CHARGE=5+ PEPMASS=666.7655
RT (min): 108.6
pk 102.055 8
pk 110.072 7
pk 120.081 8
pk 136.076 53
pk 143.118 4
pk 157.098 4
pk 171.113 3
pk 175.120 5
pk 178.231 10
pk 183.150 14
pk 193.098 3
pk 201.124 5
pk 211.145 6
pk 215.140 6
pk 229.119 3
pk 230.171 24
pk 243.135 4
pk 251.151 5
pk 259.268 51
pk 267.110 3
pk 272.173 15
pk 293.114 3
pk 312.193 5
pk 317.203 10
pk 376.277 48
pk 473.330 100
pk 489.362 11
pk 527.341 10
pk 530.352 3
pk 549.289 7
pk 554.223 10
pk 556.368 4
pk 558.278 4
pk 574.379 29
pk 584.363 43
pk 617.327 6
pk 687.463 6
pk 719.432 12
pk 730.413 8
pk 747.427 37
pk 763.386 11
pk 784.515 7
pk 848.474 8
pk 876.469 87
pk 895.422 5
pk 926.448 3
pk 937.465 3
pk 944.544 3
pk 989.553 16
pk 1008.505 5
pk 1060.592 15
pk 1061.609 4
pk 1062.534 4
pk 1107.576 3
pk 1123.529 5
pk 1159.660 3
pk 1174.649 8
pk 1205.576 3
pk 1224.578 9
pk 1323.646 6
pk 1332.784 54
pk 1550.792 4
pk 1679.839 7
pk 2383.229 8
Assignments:
| m/z | ion |
|---|---|
| 102.055 | immonium E |
| 110.072 | immonium H |
| 136.076 | immonium Y |
| 143.118 | int(LG-28) |
| 171.113 | int(LG) |
| 183.150 | int(PL-28) |
| 201.124 | int(VT) |
| 211.145 | int(PL) |
| 215.140 | int(IT) |
| 229.119 | int(DI) |
| 230.171 | cleaved tag |
| 243.135 | int(EL) |
| 251.151 | int(IH) |
| 267.110 | int(HE) |
| 293.114 | int(YE) |
| 312.193 | int(PIT) |
| 317.203 | b1 |
| 376.277 | y1 |
| 473.330 | y2 |
| 527.341 | b3 |
| 556.368 | y3-18 |
| 574.379 | y3 |
| 584.363 | b4 |
| 687.463 | y4 |
| 719.432 | a5 |
| 747.427 | b5 |
| 784.515 | y5 |
| 848.474 | a6 |
| 876.469 | b6 |
| 989.553 | b7 |
| 1060.592 | b8 |
| 1159.660 | b9 |
| 2383.229 | b20 |
First choice: [+229.1629]-SPLGYELAVTDIEVIHEATDYPITPK[+229.1629]
P(correct): 99%
Matched intensity: 68%; Backbone bonds with an ion: 14 of 25; Protein match: Asparagine--tRNA ligase (asnS, P39772); Position in protein: 81-106; Protein's organism: Bacillus subtilis; Residues the ladder does not order: P2-L3, T10-D20

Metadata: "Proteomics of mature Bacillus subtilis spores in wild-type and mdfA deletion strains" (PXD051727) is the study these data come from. Species: Bacillus subtilis PY79. Conditions of this sample: strain: PY79; material: mature spores; extract: high pH reversed-phase peptide fraction; fraction: 3. For digestion, trypsin was used. The measurements were made on Orbitrap Fusion.